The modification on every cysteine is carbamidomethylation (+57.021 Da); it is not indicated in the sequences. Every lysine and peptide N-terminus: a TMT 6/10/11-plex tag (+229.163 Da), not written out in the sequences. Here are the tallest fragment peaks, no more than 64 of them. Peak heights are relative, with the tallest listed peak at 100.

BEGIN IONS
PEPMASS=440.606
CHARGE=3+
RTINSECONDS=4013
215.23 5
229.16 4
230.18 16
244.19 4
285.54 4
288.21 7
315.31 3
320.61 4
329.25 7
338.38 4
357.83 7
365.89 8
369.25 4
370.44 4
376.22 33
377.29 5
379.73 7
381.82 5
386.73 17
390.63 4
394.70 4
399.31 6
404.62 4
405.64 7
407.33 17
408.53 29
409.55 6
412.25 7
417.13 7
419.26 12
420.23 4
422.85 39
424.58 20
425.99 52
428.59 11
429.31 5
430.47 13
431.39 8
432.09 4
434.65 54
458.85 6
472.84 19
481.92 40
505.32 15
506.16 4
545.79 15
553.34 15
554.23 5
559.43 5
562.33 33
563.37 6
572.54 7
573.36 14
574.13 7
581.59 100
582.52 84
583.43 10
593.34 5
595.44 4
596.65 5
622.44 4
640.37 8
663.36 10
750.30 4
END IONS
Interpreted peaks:
mz,ion
376.22,y1 +K
505.32,y2 +E
562.33,y3 +G
663.36,y4 +T
329.25,b4 2+
379.73,b5 2+ +T
408.53,b6 2+ +G
472.84,b7 2+ +E
553.34,b3-NH3
640.37,b4-NH3
429.31,a2
434.65,precursor-H2O 3+
377.29,y1 M+1
506.16,y2 M+1
554.23,b3-NH3 M+1
563.37,y3 M+1
Peptide: RALSTGEK, 99%
Mods: only the fixed ones
Monoisotopic mass: 1318.7974 Da
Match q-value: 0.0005

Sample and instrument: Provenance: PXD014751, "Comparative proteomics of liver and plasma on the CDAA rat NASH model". Sample origin: Rattus norvegicus. Recorded for this sample: strain: Han Wistar (RjHan:WI); time: 12 weeks on diet; diet: CDAA and CSAA animals mixed in one TMT plex. The digestion used trypsin. Spectra were recorded on Orbitrap Fusion Lumos using CID fragmentation. Fragment masses are of low resolution, good to about 0.5 m/z.